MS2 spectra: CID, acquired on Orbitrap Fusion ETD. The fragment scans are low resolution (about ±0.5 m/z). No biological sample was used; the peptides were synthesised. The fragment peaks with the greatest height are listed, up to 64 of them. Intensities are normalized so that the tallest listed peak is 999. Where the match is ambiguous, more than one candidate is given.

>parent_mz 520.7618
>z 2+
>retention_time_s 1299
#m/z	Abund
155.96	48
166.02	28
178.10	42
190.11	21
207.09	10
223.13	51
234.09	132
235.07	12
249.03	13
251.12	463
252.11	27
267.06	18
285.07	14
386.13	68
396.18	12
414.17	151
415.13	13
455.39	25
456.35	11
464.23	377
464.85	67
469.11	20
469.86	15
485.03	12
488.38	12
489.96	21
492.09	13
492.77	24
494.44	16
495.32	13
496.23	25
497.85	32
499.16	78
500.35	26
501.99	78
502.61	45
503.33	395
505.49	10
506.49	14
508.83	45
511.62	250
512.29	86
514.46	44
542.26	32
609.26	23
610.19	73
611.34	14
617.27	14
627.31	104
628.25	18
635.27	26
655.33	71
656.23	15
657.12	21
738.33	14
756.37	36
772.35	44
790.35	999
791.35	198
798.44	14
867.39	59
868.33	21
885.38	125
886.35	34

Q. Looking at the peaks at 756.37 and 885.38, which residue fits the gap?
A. That is a gap of 129.01, so it matches glutamate (E) (residue mass 129.04).

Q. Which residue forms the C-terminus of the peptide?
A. H = histidine.

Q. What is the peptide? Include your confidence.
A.
1. LHYQLTEH	firm

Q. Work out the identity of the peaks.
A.
- 155.96: y1
- 223.13: a2
- 234.09: b2-NH3
- 251.12: b2
- 414.17: b3
- 415.13: b3 isotope
- 464.23: y7++
- 499.16: y4
- 500.35: y4 isotope
- 511.62: p-H2O++
- 542.26: b4
- 609.26: y5-H2O
- 610.19: y5-NH3
- 611.34: y5-NH3 isotope
- 627.31: y5
- 628.25: y5 isotope
- 655.33: b5
- 656.23: b5 isotope
- 756.37: b6
- 772.35: y6-H2O
- 790.35: y6
- 791.35: y6 isotope
- 867.39: b7-H2O
- 885.38: b7
- 886.35: b7 isotope

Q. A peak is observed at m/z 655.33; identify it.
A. Ion b5 is the peak at m/z 655.33: the first 5 residues (LHYQL), charge 1+.

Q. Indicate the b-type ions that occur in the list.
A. b2, b3, b4, b5, b6 and b7.

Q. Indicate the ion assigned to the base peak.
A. The annotation at m/z 790.35 is y6, which stands for the last 6 residues (YQLTEH), charge 1+.

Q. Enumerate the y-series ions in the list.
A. y1, y4, y5, y6 and y7.